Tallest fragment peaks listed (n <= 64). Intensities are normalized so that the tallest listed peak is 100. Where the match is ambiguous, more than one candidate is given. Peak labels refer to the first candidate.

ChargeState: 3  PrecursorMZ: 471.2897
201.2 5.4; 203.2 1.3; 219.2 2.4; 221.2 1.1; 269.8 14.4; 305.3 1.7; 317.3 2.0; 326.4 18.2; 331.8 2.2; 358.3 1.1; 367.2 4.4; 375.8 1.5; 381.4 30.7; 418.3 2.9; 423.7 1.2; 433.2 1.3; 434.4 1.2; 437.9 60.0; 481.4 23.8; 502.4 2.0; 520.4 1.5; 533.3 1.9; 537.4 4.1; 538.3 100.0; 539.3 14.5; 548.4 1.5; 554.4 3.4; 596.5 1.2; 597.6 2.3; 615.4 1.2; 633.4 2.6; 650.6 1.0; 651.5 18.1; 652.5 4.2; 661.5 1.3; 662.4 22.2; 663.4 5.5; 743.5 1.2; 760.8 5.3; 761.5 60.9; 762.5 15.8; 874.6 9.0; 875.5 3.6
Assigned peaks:
| m/z | ion |
|---|---|
| 538.3 | y2 |
| 269.8 | y2^2 |
| 651.5 | y3 |
| 326.4 | y3^2 |
| 418.3 | b1 |
| 662.4 | b3 |
| 761.5 | b4 |
| 381.4 | b4^2 |
| 874.6 | b5 |
| 437.9 | b5^2 |
| 481.4 | b6^2 |
| 633.4 | y3-H2O |
| 539.3 | y2 iso1 |
| 652.5 | y3 iso1 |
| 663.4 | b3 iso1 |
| 762.5 | b4 iso1 |
| 875.5 | b5 iso1 |
Peptide call: (itraq8)-LDEVISK(itraq8)
Confidence: 99%
Precursor error: -5.0 ppm
Bonds covered: 5 of 6
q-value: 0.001
Measured neutral mass: 1410.847 Da

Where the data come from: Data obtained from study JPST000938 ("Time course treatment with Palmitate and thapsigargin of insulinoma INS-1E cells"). Material from Rattus rattus was analysed. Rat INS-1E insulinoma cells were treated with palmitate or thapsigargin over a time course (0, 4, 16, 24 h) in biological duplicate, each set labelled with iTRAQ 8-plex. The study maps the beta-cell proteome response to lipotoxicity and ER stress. Sample details: material: INS-1E insulinoma cells; strain: INS-1E. The protease used was trypsin. Tandem mass spectra were obtained on LTQ Orbitrap Velos by means of CID fragmentation. Low-resolution MS/MS; allow 0.5 m/z on fragment masses.